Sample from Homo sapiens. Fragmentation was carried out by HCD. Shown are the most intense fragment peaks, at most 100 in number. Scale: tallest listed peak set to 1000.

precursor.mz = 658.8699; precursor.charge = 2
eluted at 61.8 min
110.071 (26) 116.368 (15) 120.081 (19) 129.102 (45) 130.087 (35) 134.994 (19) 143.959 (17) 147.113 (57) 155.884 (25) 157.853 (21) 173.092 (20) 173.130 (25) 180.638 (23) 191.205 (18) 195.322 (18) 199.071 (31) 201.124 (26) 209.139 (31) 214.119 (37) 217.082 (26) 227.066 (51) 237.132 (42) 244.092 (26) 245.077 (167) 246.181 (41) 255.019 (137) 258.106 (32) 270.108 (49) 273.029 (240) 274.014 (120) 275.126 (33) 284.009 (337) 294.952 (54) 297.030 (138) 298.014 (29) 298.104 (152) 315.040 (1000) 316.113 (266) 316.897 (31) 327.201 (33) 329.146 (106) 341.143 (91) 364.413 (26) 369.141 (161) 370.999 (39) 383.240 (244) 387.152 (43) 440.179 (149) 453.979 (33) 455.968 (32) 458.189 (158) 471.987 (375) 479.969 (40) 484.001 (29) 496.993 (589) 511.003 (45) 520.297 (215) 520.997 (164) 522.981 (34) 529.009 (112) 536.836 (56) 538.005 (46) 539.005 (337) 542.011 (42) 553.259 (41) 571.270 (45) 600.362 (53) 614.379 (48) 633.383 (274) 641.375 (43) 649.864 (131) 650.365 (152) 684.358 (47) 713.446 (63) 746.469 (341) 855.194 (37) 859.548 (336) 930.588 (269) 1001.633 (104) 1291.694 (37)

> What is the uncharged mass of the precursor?
1315.725 Da, the result of (m/z minus 1.00728) times 2.

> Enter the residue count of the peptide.
Length: 12 residues.

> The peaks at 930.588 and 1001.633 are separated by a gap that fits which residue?
Here the gap is 71.045, a match for alanine (A) with its residue mass of 71.037.

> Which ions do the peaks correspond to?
[(147.113, "y1 +K"), (246.181, "y2 +V"), (383.240, "y3 +H"), (520.297, "y4 +H"), (633.383, "y5 +I"), (746.469, "y6 +I"), (859.548, "y7 +L"), (930.588, "y8 +A"), (1001.633, "y9 +A"), (536.836, "y10^2 +A"), (245.077, "b2 +ED"), (316.113, "b3 +A"), (387.152, "b4 +A"), (458.189, "b5 +A"), (571.270, "b6 +L"), (684.358, "b7 +I"), (129.102, "y1-H2O"), (130.087, "y1-NH3"), (227.066, "b2-H2O"), (298.104, "b3-H2O"), (369.141, "b4-H2O"), (440.179, "b5-H2O"), (553.259, "b6-H2O"), (217.082, "a2"), (649.864, "p-H2O^2"), (214.119, "internal AAA"), (258.106, "internal DAA"), (275.126, "internal HH"), (327.201, "internal AAAL"), (329.146, "internal DAAA"), (110.071, "immonium H"), (650.365, "p-H2O^2 13C")]

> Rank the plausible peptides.
EDAAALIIHHVK
Estimated confidence: secure, 99%
Not ruled out: none in contention

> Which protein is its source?
Paired amphipathic helix protein Sin3a (SIN3A, Q96ST3), residues 788 to 799.

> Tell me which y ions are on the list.
y1, y2, y3, y4, y5, y6, y7, y8, y9 and y10.